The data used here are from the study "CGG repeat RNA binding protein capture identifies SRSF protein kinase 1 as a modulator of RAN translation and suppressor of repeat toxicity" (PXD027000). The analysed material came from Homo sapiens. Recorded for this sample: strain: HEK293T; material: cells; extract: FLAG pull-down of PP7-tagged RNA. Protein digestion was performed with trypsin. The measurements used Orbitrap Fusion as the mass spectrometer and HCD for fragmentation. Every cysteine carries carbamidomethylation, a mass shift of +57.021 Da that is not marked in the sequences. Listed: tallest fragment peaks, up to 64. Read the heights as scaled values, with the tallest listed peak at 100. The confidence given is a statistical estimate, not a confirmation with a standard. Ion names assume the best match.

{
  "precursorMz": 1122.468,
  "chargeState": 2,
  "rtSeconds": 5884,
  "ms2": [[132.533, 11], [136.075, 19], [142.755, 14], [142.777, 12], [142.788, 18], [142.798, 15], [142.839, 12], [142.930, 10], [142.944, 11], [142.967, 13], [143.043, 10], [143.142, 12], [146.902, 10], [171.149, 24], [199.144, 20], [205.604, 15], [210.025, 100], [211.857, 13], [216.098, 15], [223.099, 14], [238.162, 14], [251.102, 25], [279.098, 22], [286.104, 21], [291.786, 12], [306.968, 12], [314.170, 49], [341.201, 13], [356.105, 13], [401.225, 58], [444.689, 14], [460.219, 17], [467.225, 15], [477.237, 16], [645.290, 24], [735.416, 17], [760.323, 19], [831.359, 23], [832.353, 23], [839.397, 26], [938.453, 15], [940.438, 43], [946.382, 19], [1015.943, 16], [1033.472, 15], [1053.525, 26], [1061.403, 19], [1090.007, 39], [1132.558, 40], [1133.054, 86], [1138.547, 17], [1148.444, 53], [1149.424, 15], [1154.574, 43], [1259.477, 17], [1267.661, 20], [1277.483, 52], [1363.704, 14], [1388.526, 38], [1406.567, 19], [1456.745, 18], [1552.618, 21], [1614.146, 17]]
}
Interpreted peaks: y2 (238.16); y3 (401.23); y5 (645.29); y6 (760.32); y7 (831.36); y8 (946.38); y9 (1061.40); y10 (1148.44); y11 (1277.48); y13 (1552.62); b2 (199.14); b3 (314.17); b4 (477.24); b7 (839.40); y11-H2O (1259.48); y12-NH3 (1388.53); a2 (171.15); imm Y (136.08)
Top candidate: VVDYSQFQESDDADEDYGR[Label:13C(6)]
Est. probability: 99%
Mods: a heavy SILAC label on R19
Calculated mass: 2242.9234 Da
Protein: Nuclear ubiquitous casein and cyclin-dependent kinase substrate 1 (NUCKS1, Q9H1E3)
Location: 10-28
Measured neutral mass: 2242.921 Da
Residues the ladder does not order: S5-Q6, E15-D16, G18-R19